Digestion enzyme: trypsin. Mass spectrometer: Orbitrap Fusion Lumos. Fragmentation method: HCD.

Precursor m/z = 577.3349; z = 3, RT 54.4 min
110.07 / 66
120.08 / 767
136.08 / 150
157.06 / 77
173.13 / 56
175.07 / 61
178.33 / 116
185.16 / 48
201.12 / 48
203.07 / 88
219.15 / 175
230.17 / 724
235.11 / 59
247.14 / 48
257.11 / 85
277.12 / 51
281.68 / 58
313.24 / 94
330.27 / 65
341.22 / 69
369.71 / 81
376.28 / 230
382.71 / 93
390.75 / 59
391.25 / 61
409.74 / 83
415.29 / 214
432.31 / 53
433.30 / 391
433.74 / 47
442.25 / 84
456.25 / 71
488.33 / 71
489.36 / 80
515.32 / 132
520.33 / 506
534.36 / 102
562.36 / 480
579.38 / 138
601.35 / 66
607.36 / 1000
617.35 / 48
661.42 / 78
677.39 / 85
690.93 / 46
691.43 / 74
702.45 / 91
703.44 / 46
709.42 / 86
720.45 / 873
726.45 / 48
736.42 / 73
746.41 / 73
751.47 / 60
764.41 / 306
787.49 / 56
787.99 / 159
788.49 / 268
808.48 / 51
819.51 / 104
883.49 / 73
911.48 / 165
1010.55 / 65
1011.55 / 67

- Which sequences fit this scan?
  SDFGK[+229.1629]FVLSSGK[+229.1629], 99%

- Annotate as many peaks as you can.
  376.28 y1 +K[+229.1629] | 433.30 y2 +G | 520.33 y3 +S | 607.36 y4 +S | 720.45 y5 +L | 819.51 y6 +V | 690.93 y9 2+ +GK[+229.1629]F | 203.07 b2 +SD | 764.41 b5 +FGK[+229.1629] | 382.71 b5 2+ | 911.48 b6 +F | 456.25 b6 2+ | 1010.55 b7 +V | 415.29 y2-H2O | 746.41 b5-H2O | 175.07 a2 | 736.42 a5 | 883.49 a6 | 173.13 int(LS-CO) | 201.12 int(LS) | 219.15 int(FV-CO) | 247.14 int(FV) | 562.36 int(FGK[+229.1629]) | 661.42 int(GK[+229.1629]FV) | 677.39 int(DFGK[+229.1629]) | 709.42 int(FGK[+229.1629]F) | 120.08 immonium F | 230.17 intact tag | 691.43 y9 2+ 13C | 1011.55 b7 13C

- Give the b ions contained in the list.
  b2, b5, b6 and b7.

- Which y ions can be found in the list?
  y1, y2, y3, y4, y5, y6 and y9.